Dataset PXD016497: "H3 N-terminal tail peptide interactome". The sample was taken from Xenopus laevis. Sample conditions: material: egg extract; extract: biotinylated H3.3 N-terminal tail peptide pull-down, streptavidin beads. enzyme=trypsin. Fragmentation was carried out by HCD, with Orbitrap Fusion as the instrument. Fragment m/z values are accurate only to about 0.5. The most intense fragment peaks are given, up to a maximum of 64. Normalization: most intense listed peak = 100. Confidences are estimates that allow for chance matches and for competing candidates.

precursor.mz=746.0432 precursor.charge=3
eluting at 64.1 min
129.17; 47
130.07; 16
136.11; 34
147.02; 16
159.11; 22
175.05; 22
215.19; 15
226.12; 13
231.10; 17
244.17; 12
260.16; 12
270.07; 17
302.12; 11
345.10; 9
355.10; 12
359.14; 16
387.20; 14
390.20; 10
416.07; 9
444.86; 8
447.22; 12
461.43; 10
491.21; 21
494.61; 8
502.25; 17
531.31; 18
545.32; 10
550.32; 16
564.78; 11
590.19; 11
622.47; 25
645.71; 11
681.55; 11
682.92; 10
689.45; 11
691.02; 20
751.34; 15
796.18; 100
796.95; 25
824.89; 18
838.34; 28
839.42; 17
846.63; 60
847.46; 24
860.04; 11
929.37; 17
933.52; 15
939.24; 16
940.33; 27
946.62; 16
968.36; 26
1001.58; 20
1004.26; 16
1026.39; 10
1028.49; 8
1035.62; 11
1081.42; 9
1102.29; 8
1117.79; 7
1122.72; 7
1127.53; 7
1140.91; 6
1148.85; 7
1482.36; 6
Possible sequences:
* DDAGWTPLHIAASAGRDDIVR [99%]
Modified residues: none
Mass error: +2.0 ppm
Intensity explained: 40%
Bonds covered: 10 of 20
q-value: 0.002
Labelled peaks: 159.11 is immonium W; 175.05 is y_1+; 231.10 is b_2+; 302.12 is b_3+; 359.14 is b_4+; 387.20 is y_3+; 502.25 is y_4+; 531.31 is y_15+++; 564.78 is y_16+++; 622.47 is y_12++; 645.71 is y_18+++; 691.02 is y_13++; 796.18 is y_15++; 838.34 is b_8-H2O+; 839.42 is b_8-H2O+ M+1; 846.63 is y_16++; 968.36 is y_18++